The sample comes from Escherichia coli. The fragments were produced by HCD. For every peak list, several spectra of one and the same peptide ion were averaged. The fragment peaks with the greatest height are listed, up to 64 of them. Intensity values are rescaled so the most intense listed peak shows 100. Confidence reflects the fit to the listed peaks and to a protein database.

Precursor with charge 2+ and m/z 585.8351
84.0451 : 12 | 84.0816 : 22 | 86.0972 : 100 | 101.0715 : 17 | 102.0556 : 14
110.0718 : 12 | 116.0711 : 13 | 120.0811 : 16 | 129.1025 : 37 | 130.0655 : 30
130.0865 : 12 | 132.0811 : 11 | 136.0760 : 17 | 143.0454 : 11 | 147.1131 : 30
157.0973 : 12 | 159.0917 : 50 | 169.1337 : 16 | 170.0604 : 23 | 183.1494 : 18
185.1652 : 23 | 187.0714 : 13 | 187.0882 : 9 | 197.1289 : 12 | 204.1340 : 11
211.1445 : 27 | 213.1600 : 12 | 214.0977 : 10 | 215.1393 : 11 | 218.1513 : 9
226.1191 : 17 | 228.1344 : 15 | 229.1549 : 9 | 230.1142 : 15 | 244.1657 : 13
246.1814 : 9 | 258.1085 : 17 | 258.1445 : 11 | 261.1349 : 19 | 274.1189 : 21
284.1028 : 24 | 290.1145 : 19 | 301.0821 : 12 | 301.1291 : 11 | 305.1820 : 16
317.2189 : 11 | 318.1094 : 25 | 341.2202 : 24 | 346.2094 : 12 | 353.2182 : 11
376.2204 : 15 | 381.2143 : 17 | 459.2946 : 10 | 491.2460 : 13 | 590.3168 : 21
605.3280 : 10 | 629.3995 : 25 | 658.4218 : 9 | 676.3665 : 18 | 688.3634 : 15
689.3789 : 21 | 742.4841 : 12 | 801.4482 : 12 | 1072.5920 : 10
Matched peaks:
mz,ion
147.11,y1+ +K
346.21,y3+ +AQ
459.29,y4+ +L
629.40,y6+ +GL
742.48,y7+ +L
301.13,b2+ +WN
129.10,y1-H2O+
130.09,y1-NH3+
258.14,y2-NH3+
284.10,b2-NH3+
84.05,Imm-Q-NH3
84.08,Imm-K-NH3
86.10,Imm-L/I
101.07,Imm-Q
159.09,Imm-W
Possible peptides:
1. WNQLGLLAQK 0.99
Formula: C54H87N15O14 | Intensity explained: 34% | Cleavages seen: 6 of 9 | Stretches of unproven order: W1-N2, G5-L6, A8-Q9